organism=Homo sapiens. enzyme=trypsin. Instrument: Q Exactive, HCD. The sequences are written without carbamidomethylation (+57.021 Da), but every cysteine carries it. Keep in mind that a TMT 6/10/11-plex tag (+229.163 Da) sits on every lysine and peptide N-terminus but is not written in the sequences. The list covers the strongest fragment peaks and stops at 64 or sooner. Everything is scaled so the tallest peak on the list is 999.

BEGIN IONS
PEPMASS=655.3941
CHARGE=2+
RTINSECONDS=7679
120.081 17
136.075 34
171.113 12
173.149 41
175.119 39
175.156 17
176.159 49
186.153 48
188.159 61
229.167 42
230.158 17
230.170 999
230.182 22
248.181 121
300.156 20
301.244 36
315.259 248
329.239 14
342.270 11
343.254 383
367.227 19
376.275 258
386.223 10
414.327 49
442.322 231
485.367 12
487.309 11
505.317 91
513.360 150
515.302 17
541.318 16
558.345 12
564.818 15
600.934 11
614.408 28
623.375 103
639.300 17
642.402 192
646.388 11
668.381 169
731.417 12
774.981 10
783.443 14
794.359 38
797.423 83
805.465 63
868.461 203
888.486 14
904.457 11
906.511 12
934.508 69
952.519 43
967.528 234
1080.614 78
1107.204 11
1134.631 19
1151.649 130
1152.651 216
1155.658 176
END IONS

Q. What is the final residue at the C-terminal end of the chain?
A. Lysine, written K.

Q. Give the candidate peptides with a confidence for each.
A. IVAEYEK
P(correct): 99%
Close rivals: -

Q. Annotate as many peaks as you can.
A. 136.075 (Y immonium), 171.113 (int(VA)), 230.170 (intact tag), 300.156 (int(VAE)), 315.259 (a1), 343.254 (b1), 376.275 (y1), 414.327 (a2), 442.322 (b2), 485.367 (a3), 487.309 (y2-H2O), 505.317 (y2), 513.360 (b3), 614.408 (a4), 642.402 (b4), 646.388 (precursor-H2O++), 668.381 (y3), 797.423 (y4), 805.465 (b5), 868.461 (y5), 906.511 (a6), 934.508 (b6), 967.528 (y6)

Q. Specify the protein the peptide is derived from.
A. Transforming acidic coiled-coil-containing protein 1 (TACC1, O75410), residues 641 to 647 (not unique: other genes encoding it, 1).

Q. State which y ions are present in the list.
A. y1, y2, y3, y4, y5 and y6.

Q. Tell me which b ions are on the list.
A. b1, b2, b3, b4, b5 and b6.